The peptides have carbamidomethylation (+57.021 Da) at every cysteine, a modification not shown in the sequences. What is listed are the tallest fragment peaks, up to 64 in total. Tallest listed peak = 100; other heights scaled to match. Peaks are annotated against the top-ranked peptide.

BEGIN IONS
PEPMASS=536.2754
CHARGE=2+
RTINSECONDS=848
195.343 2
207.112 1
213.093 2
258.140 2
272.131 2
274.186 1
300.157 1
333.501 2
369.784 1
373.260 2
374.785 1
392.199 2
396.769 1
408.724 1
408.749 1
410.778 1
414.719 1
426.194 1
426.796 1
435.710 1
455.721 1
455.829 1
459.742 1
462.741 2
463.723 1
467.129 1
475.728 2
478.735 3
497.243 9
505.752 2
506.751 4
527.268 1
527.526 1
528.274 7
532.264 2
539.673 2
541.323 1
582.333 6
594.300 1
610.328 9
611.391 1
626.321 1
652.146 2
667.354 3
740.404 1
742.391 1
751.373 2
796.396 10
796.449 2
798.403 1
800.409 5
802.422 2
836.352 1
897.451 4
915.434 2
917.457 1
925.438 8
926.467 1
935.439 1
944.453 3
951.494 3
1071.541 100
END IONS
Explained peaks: 800.409 y7, 915.434 y8 +D, 272.131 b2 +RD, 497.243 b4 +PQ, 610.328 b5 +I, 667.354 b6 +G, 796.396 b7 +E, 925.438 b8 +E, 258.140 y2-H2O, 392.199 y7-NH3^2, 582.333 a5, 527.268 prec-H2O^2, 1071.541 prec
Ranking:
* RDPQIGEEK: secure
Formula: C44H74N14O17
Calculated monoisotopic mass: 1070.5356 Da
Mass error: +0.6 ppm
Intensity explained: 65%
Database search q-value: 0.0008
From protein: Elongation factor Tu (tufA, Q99QM0)
Observed mass: 1070.536 Da
Cleavage: one end was not made by the enzyme

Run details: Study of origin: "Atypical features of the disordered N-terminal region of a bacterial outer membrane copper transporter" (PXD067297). The sample was sourced from Caulobacter vibrioides NA1000. The sample: strain: NA1000; medium: PYE. Protease: trypsin. MS/MS acquired on timsTOF Pro.